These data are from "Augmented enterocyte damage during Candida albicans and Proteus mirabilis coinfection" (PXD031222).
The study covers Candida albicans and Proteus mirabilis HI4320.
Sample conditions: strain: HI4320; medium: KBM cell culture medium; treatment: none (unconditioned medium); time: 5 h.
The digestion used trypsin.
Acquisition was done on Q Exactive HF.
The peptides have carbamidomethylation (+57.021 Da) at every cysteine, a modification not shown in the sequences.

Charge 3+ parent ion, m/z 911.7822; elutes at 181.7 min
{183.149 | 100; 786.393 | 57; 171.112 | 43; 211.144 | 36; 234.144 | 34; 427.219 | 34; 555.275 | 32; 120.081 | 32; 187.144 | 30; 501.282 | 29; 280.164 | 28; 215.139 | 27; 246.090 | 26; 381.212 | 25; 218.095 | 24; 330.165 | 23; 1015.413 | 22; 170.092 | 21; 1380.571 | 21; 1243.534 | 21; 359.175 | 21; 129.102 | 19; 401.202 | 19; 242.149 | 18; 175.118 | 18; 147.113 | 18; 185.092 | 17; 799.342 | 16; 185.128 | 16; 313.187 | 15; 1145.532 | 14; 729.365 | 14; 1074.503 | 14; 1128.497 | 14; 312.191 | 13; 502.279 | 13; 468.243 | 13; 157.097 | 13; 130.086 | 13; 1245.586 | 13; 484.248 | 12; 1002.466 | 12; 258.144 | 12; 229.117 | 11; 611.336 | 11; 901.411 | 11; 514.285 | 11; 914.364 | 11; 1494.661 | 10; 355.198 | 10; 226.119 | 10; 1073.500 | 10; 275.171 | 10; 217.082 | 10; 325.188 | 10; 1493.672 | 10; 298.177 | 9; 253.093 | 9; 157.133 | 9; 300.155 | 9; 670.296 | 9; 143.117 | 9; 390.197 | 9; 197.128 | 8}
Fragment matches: Imm-F (120.081), y1-H2O (129.102), y1-NH3 (130.086), a2 (143.117), y1 (147.113), b2 (171.112), y2 (234.144), b3 (258.144), internal-SPI-H2O (280.164), internal-SPI (298.177), internal-DLA (300.155), internal-PIT (312.191), internal-ALQ (313.187), internal-ITD (330.165), b4 (355.198), y3 (381.212), internal-TDLA (401.202), internal-PITD (427.219), y4 (468.243), y5 (555.275), internal-PITDLA (611.336), y6 (670.296), y7 (799.342), y8 (914.364), y9 (1015.413), y10 (1128.497), y11 (1243.534), y12 (1380.571), y13 (1493.672)
Assignment: IGSPITDLALQMLHDITDEDSSFSK [99%]
Modified residues: none | Monoisotopic mass: 2732.3215 Da | Precursor error: +1.2 ppm | Bonds covered: 16 of 24 | Protein: Transcriptional regulator (PMI2799, B4EYW3) | Position in protein: 74-98
Likely co-fragmented peptide: NMITGAAQMDGAILVVAATDGPMPQTR, charge 3, m/z 910.45; its peaks: y1 (175.118), b2 (246.090), b3 (359.175), y6 (729.365), y7 (786.393), y8 (901.411), y9 (1002.466), y10 (1073.500)